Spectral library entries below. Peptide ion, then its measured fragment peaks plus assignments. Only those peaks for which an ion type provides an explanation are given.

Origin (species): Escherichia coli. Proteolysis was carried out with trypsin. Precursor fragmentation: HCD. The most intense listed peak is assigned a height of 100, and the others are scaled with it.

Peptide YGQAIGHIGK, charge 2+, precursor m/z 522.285
204.134; 49 y_2
221.092; 32 b_2
317.218; 37 y_3
349.150; 57 b_3
403.730; 49 y_8-NH3++
420.190; 33 b_4
511.299; 97 y_5
624.387; 62 y_6
695.423; 100 y_7
880.499; 78 y_9
Match confidence: 0.99

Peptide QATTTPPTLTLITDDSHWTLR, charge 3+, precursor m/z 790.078
172.108; 11 a_2
182.092; 5 b_2-H2O
200.103; 10 b_2
283.140; 4 b_3-H2O
284.123; 4 b_3-NH3
301.150; 4 b_3
409.245; 4 int(PPTL)
485.236; 6 b_5-H2O
510.290; 5 int(PPTLT)
565.764; 5 y_9++
575.330; 7 y_4
712.389; 4 y_5
784.079; 4 parent-H2O+++
784.406; 7 parent-NH3+++
799.421; 9 y_6
884.965; 10 y_15++
914.448; 8 y_7
924.485; 7 y_16-H2O++
933.492; 100 y_16++
984.017; 5 y_17++
1029.475; 9 y_8
1130.523; 29 y_9
1243.607; 18 y_10
1356.692; 9 y_11
1457.737; 10 y_12
1768.931; 4 y_15
Match confidence: 0.99

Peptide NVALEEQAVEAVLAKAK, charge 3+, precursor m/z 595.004
157.134; 15 int(AL-CO)
185.129; 10 int(AL)
186.124; 100 a_2
200.140; 6 y_2-H2O
214.119; 28 b_2
218.150; 6 y_2
243.134; 7 int(LE)
285.157; 13 b_3
314.171; 7 int(ALE)
346.244; 7 y_3
417.283; 9 y_4
443.217; 6 int(ALEE)
530.368; 15 y_5
564.341; 5 y_11++
628.868; 7 y_12++
693.386; 13 y_13++
700.470; 16 y_7
749.924; 11 y_14++
776.932; 9 y_15-NH3++
785.448; 27 y_15++
829.515; 35 y_8
928.586; 27 y_9
999.621; 25 y_10
1127.691; 10 y_11
1256.727; 6 y_12
Match confidence: 0.99

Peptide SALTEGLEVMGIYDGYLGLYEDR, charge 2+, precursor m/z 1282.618
175.119; 41 y_1
541.263; 21 b_6-H2O
582.243; 23 y_4
654.350; 22 b_7-H2O
672.357; 19 b_7
752.360; 39 y_6
783.389; 22 b_8-H2O
801.406; 31 b_8
865.443; 24 y_7
882.459; 18 b_9-H2O
900.463; 26 b_9
1028.505; 19 y_8
1085.527; 59 y_9
1200.547; 32 y_10
1363.617; 80 y_11
1476.696; 20 y_12
1533.728; 100 y_13
1664.777; 89 y_14
1763.844; 39 y_15
1892.880; 32 y_16
Match confidence: 0.99